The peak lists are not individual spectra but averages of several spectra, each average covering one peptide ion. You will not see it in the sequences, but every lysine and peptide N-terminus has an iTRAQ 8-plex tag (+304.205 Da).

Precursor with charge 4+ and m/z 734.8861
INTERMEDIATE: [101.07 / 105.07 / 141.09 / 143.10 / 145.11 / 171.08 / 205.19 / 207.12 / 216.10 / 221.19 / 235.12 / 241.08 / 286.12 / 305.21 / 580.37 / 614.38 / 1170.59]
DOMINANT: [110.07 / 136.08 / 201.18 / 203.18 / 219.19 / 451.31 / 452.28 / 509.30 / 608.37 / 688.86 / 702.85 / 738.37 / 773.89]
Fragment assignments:
101.07: immonium Q
110.07: immonium H
136.08: immonium Y
207.12: internal-PH-CO
216.10: internal-SQ
235.12: internal-PH
286.12: internal-PMG
305.21: intact tag
451.31: y1
452.28: b1
509.30: b2
580.37: a3
608.37: b3
614.38: y2
702.85: b11++
738.37: b12++
773.89: b13++
1170.59: b9
Sequences that fit: {"FGVPMGYGGPHAAFLATSQEYK": "90%"}
PTMs: only the fixed ones
Share of listed intensity explained: 69%
Bonds covered: 9 of 21
Stretches of unproven order: P4-G9, P10-H11, F14-E20

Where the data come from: Source species: Arabidopsis thaliana. Ion dissociation was performed by HCD.